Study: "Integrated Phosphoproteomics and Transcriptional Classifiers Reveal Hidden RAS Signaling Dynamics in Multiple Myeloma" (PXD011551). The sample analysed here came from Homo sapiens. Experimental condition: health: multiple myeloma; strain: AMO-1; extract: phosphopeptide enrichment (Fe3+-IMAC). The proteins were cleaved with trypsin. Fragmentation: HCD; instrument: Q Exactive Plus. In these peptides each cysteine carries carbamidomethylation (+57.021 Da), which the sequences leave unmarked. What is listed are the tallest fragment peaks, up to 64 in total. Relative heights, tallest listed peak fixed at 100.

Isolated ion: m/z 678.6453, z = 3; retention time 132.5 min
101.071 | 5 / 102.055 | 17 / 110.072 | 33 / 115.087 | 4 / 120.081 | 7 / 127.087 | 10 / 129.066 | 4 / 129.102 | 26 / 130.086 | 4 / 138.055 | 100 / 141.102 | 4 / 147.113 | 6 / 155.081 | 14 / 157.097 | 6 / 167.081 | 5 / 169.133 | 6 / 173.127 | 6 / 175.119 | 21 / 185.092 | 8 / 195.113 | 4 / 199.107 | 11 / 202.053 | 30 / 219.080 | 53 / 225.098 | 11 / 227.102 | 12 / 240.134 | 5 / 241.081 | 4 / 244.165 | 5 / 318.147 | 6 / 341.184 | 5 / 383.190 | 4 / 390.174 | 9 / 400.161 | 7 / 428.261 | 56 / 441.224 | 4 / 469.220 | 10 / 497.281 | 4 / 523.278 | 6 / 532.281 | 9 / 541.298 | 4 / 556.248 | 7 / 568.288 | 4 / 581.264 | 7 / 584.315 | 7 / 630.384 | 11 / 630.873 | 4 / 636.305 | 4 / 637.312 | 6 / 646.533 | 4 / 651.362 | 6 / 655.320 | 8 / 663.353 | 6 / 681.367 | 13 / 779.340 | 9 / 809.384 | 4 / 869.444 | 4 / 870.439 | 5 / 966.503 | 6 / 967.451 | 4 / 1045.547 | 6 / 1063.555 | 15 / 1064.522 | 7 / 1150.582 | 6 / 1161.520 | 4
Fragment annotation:
m/z 175.119: y1 +R
m/z 428.261: y4 +PGV
m/z 779.340: y7 +PSS[+79.9663]
m/z 390.174: y7 2+
m/z 1161.520: y11
m/z 581.264: y11 2+
m/z 219.080: b2 +AM[+15.9949]
m/z 318.147: b3 +V
m/z 497.281: y5-H3PO4
m/z 584.315: y6-H3PO4
m/z 681.367: y7-H3PO4
m/z 341.184: y7-H3PO4 2+
m/z 869.444: y9-H3PO4
m/z 966.503: y10-H3PO4
m/z 1063.555: y11-H3PO4
m/z 532.281: y11-H3PO4 2+
m/z 1150.582: y12-H3PO4
m/z 155.081: b2-CH4SO
m/z 383.190: int. PPST
m/z 469.220: int. SPFH
m/z 110.072: imm. H
m/z 120.081: imm. F
ID: AM[+15.9949]VSPFHSPPSTPSS[+79.9663]PGVR, 90%; else AM[+15.9949]VSPFHSPPSTPS[+79.9663]SPGVR, 5%
Chemical formula: C85H133N24O30PS; Precursor error: +3.1 ppm; Explained intensity: 43%; Source protein: CapZ-interacting protein (RCSD1, Q6JBY9); Observed mass: 2032.914 Da